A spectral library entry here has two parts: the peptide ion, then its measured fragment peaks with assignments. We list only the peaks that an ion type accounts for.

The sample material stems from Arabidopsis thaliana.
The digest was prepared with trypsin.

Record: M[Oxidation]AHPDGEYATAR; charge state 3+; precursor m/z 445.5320
	m/z 110.071, intensità 16 <imm H>
	m/z 136.073, intensità 100 <imm Y>
	m/z 158.089, intensità 11 <y1-NH3>
	m/z 175.118, intensità 30 <y1>
	m/z 246.153, intensità 19 <y2>
	m/z 270.107, intensità 18 <internal PDG>
	m/z 292.142, intensità 14 <b3-CH4SO>
	m/z 347.199, intensità 56 <y3>
	m/z 399.154, intensità 32 <internal PDGE>
	m/z 418.243, intensità 65 <y4>
	m/z 459.170, intensità 9 <b8++>
	m/z 550.217, intensità 10 <b5-H2O>
	m/z 581.309, intensità 30 <y5>
	m/z 625.246, intensità 10 <b6>
	m/z 736.281, intensità 14 <b7-H2O>
	m/z 754.274, intensità 18 <b7>
	m/z 882.396, intensità 7 <y8>
	m/z 961.443, intensità 11 <y9-H2O>
	m/z 979.467, intensità 21 <y9>
Estimated probability: 0.98

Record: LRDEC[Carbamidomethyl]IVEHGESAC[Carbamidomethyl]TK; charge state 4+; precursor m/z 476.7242
	m/z 110.069, intensità 51 <imm H>
	m/z 147.111, intensità 13 <y1>
	m/z 230.149, intensità 24 <y2-H2O>
	m/z 248.162, intensità 27 <y2>
	m/z 253.166, intensità 44 <b2-NH3>
	m/z 270.195, intensità 27 <b2>
	m/z 345.140, intensità 15 <internal GESA>
	m/z 366.177, intensità 25 <internal VEH>
	m/z 385.218, intensità 64 <b3>
	m/z 401.181, intensità 13 <internal RDE>
	m/z 408.194, intensità 42 <y3>
	m/z 514.263, intensità 100 <b4>
	m/z 646.304, intensità 33 <a5>
	m/z 674.285, intensità 33 <b5>
	m/z 695.302, intensità 22 <y6>
	m/z 759.385, intensità 35 <a6>
	m/z 787.375, intensità 13 <b6>
	m/z 889.386, intensità 51 <y8>
	m/z 1000.403, intensità 20 <y9-H2O>
	m/z 1117.503, intensità 40 <y10>
Estimated probability: 0.99

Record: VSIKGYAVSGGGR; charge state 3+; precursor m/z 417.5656
	m/z 136.074, intensità 3 <imm Y>
	m/z 215.111, intensità 4 <y2-NH3>
	m/z 232.139, intensità 3 <y2>
	m/z 259.102, intensità 4 <internal SGGG>
	m/z 272.134, intensità 11 <y3-NH3>
	m/z 289.159, intensità 15 <y3>
	m/z 292.127, intensità 7 <internal GYA>
	m/z 346.184, intensità 42 <y4>
	m/z 403.205, intensità 3 <y9-H2O++>
	m/z 415.204, intensità 3 <y5-H2O>
	m/z 420.225, intensità 13 <internal KGYA>
	m/z 433.212, intensità 100 <y5>
	m/z 467.296, intensità 3 <b5-H2O>
	m/z 514.282, intensità 3 <y6-H2O>
	m/z 532.282, intensità 15 <y6>
	m/z 585.316, intensità 3 <y7-H2O>
	m/z 648.378, intensità 4 <b6>
	m/z 691.417, intensità 6 <a7>
	m/z 701.395, intensità 3 <b7-H2O>
	m/z 719.406, intensità 39 <b7>
	m/z 766.387, intensità 3 <y8>
	m/z 823.419, intensità 13 <y9>
	m/z 951.515, intensità 3 <y10>
Estimated probability: 0.99

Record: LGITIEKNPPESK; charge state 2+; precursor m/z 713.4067
	m/z 171.110, intensità 5 <b2>
	m/z 195.111, intensità 3 <internal PP>
	m/z 216.132, intensità 8 <y2-H2O>
	m/z 234.143, intensità 20 <y2>
	m/z 254.149, intensità 13 <internal GIT-H2O>
	m/z 272.161, intensità 13 <internal GIT>
	m/z 284.192, intensità 6 <b3>
	m/z 314.132, intensità 6 <internal PES>
	m/z 324.153, intensità 10 <internal PPE>
	m/z 345.176, intensità 9 <y3-H2O>
	m/z 354.177, intensità 3 <internal EKN-H2O>
	m/z 363.186, intensità 3 <y3>
	m/z 367.233, intensità 22 <b4-H2O>
	m/z 372.185, intensità 3 <internal EKN>
	m/z 385.243, intensità 9 <b4>
	m/z 411.187, intensità 6 <internal PPES>
	m/z 438.199, intensità 3 <internal NPPE>
	m/z 460.237, intensità 26 <y4>
	m/z 480.319, intensità 3 <b5-H2O>
	m/z 539.284, intensità 18 <y5-H2O>
	m/z 557.293, intensità 100 <y5>
	m/z 609.369, intensità 3 <b6-H2O>
	m/z 654.299, intensità 3 <y6-NH3>
	m/z 671.346, intensità 16 <y6>
	m/z 799.433, intensità 11 <y7>
	m/z 851.504, intensità 5 <b8-H2O>
	m/z 869.501, intensità 5 <b8>
	m/z 910.448, intensità 3 <y8-H2O>
	m/z 928.485, intensità 20 <y8>
	m/z 1041.541, intensità 2 <y9>
	m/z 1142.610, intensità 5 <y10>
Estimated probability: 0.99